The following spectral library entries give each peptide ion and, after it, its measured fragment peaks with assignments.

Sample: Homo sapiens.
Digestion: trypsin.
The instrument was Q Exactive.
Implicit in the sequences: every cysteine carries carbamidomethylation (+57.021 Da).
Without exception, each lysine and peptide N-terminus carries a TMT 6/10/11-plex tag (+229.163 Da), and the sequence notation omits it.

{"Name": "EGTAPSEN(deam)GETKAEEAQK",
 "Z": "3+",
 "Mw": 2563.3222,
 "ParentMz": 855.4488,
 "peaks": [[158.14, 6], [175.12, 5], [175.16, 10], [176.16, 12], [188.16, 17], [229.17, 7], [230.17, 100, "intact tag"], [267.10, 4], [331.22, 14, "a1"], [359.21, 22, "b1"], [376.27, 28, "y1"], [388.24, 4, "a2"], [416.23, 10, "b2"], [429.16, 4, "internal-PSEN(deam)"], [472.32, 24], [473.26, 6], [489.29, 16, "a3"], [499.27, 4, "b3-H2O"], [504.33, 9, "y2"], [516.30, 3], [517.28, 32, "b3"], [544.29, 4], [560.32, 10, "a4"], [570.31, 4, "b4-H2O"], [575.37, 16, "y3"], [588.32, 33, "b4"], [681.90, 6, "y8²⁺"], [704.41, 11, "y4"], [772.40, 4, "b6"], [774.93, 11, "y10²⁺"], [833.46, 7, "y5"], [866.94, 3], [901.44, 4, "b7"], [904.49, 10, "y6"], [989.01, 7, "y14²⁺"], [1016.47, 19, "b8"], [1104.06, 4], [1195.60, 4], [1204.10, 7], [1391.74, 8]]}
Estimated confidence: 99%

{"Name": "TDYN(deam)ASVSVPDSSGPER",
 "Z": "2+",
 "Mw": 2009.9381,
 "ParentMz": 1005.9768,
 "peaks": [[155.08, 7, "internal-GP"], [175.12, 39, "y1"], [175.16, 7], [176.16, 12], [188.16, 13], [199.11, 7, "internal-PE-CO"], [213.09, 7, "internal-PD"], [227.10, 12, "internal-PE"], [230.17, 50, "intact tag"], [303.22, 14, "a1"], [331.22, 15, "b1"], [366.18, 6], [374.26, 7], [384.19, 19, "y3-NH3"], [401.21, 7, "y3"], [441.21, 17, "y4-NH3"], [446.24, 75, "b2"], [458.23, 11, "y4"], [581.31, 6, "a3"], [609.31, 10, "b3"], [614.29, 7, "y6-H2O"], [615.27, 7, "y6-NH3"], [632.30, 100, "y6"], [652.35, 6], [724.33, 66, "b4"], [795.37, 16, "b5"], [827.35, 10, "y8-NH3"], [844.38, 20, "y8"], [854.41, 8, "a6"], [864.39, 11, "b6-H2O"], [882.40, 24, "b6"], [981.47, 10, "b7"], [1030.48, 8, "y10"], [1050.49, 15, "b8-H2O"], [1068.50, 12, "b8"], [1069.50, 13, "b8 iso1"], [1287.62, 16, "y13"], [1288.62, 22, "y13 iso1"], [1566.71, 7], [1854.82, 7]]}
Estimated confidence: 99%